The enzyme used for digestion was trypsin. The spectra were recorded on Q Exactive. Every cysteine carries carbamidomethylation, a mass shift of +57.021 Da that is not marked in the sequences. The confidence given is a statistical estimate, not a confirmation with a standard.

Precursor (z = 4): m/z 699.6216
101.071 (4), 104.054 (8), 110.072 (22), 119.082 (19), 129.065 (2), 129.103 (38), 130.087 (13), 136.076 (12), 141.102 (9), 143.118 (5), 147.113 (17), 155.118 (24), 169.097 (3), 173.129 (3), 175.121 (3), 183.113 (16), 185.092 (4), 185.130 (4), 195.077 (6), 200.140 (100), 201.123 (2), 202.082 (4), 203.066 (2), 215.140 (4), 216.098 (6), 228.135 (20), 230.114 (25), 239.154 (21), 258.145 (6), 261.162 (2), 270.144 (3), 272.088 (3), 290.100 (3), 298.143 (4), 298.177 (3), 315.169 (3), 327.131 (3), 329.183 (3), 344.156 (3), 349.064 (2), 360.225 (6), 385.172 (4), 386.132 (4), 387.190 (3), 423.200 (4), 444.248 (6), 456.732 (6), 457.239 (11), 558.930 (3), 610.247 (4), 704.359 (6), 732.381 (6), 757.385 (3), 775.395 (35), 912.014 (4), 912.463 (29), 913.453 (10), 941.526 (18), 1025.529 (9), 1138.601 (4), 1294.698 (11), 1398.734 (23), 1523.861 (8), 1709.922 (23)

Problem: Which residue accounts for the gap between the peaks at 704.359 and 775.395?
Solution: The gap amounts to 71.036; the matching residue is alanine (A) at residue mass 71.037.

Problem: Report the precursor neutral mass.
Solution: Subtract 1.00728 from the m/z and multiply the result by 4: 2794.457 Da.

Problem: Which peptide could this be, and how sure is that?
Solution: NITQNSDSLIADKTGVLLHANTEGGVK (almost certain, 99%)

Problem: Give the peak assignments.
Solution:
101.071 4 imm Q
104.054 8 unassigned
110.072 22 imm H
119.082 19 unassigned
129.065 2 unassigned
129.103 38 y1-H2O
130.087 13 y1-NH3
136.076 12 unassigned
141.102 9 unassigned
143.118 5 unassigned
147.113 17 y1
155.118 24 unassigned
169.097 3 unassigned
173.129 3 internal SL-CO
175.121 3 unassigned
183.113 16 internal SL-H2O
185.092 4 unassigned
185.130 4 internal IA
195.077 6 unassigned
200.140 100 a2
201.123 2 internal SL
202.082 4 internal NS
203.066 2 internal SD
215.140 4 internal IT
216.098 6 internal NT
228.135 20 b2
230.114 25 internal TQ
239.154 21 unassigned
258.145 6 internal TGV
261.162 2 unassigned
270.144 3 unassigned
272.088 3 internal SDS-H2O
290.100 3 internal SDS
298.143 4 unassigned
298.177 3 unassigned
315.169 3 internal ADK
327.131 3 unassigned
329.183 3 b3
344.156 3 internal TQN
349.064 2 unassigned
360.225 6 y4
385.172 4 unassigned
386.132 4 unassigned
387.190 3 unassigned
423.200 4 unassigned
444.248 6 unassigned
456.732 6 y9++
457.239 11 b4
558.930 3 unassigned
610.247 4 unassigned
704.359 6 y7
732.381 6 unassigned
757.385 3 y8-H2O
775.395 35 y8
912.014 4 y18++
912.463 29 y9
913.453 10 unassigned
941.526 18 unassigned
1025.529 9 unassigned
1138.601 4 unassigned
1294.698 11 unassigned
1398.734 23 unassigned
1523.861 8 y15
1709.922 23 y17

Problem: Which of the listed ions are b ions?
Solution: b2, b3 and b4.